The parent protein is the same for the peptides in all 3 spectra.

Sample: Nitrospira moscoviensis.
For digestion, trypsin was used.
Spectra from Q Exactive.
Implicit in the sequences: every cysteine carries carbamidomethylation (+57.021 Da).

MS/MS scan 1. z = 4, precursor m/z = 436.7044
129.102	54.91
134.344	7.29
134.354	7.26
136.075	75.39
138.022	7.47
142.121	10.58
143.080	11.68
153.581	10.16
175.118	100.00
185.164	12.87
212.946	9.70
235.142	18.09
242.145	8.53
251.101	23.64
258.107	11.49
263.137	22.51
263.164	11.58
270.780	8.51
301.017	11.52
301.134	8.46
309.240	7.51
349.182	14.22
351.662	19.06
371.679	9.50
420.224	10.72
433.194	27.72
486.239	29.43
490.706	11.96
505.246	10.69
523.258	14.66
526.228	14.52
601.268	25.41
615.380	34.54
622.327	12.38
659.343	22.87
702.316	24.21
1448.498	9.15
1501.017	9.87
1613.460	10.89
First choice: LNHGTVAADYTDHSSR
Reliability: 0.99
Labelled peaks:
| m/z | ion |
|---|---|
| 136.075 | imm(Y) |
| 143.080 | internal AA |
| 175.118 | y1 |
| 258.107 | internal AAD |
| 301.134 | y5(2+) |
| 349.182 | y3 |
| 351.662 | y6(2+) |
| 433.194 | y7(2+) |
| 486.239 | y4 |
| 490.706 | y8(2+) |
| 505.246 | b5-H2O |
| 523.258 | b5 |
| 526.228 | y9(2+) |
| 601.268 | y5 |
| 622.327 | b6 |
| 702.316 | y6 |

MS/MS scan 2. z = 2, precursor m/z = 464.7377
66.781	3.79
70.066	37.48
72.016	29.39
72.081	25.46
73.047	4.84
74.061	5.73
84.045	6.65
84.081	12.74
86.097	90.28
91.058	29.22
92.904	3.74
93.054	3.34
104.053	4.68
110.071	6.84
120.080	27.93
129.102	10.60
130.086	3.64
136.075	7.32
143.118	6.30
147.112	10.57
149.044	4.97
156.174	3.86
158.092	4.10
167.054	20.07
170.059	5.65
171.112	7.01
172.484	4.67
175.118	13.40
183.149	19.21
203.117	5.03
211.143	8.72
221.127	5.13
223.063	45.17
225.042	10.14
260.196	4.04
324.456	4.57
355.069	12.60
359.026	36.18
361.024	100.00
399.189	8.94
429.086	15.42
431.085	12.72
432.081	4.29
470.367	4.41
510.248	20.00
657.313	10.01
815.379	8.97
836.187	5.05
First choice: LGTFGFMR
Reliability: 0.99
Labelled peaks:
| m/z | ion |
|---|---|
| 74.061 | imm(T) |
| 86.097 | imm(L/I) |
| 104.053 | imm(M) |
| 120.080 | imm(F) |
| 143.118 | a2 |
| 158.092 | y1-NH3 |
| 171.112 | b2 |
| 175.118 | y1 |
| 399.189 | y7-H2O(2+) |
| 510.248 | y4 |
| 657.313 | y5 |
| 815.379 | y7 |

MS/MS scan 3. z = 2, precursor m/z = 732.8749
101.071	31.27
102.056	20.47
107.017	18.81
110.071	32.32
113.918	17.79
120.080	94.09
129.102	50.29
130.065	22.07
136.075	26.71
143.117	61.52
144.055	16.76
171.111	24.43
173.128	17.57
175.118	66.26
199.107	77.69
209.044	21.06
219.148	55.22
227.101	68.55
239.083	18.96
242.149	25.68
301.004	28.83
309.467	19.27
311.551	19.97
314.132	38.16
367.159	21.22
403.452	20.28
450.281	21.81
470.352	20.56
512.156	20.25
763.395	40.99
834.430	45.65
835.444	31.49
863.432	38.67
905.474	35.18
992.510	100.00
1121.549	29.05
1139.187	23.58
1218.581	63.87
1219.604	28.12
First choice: FVPESAAIQFAER
Reliability: 0.99
Labelled peaks:
| m/z | ion |
|---|---|
| 101.071 | imm(Q) |
| 102.056 | imm(E) |
| 120.080 | imm(F) |
| 175.118 | y1 |
| 219.148 | a2 |
| 314.132 | internal PES |
| 763.395 | y6 |
| 834.430 | y7 |
| 905.474 | y8 |
| 992.510 | y9 |
| 1121.549 | y10 |
| 1218.581 | y11 |

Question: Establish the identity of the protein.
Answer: NADH-quinone oxidoreductase, membrane subunit M (nuoM, A0A0K2G6M5).

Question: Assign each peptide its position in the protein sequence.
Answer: FVPESAAIQFAER (57-69), LGTFGFMR (267-274), LNHGTVAADYTDHSSR (502-517).

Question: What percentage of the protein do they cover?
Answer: Residue count: 37 covered of 534 total (7%).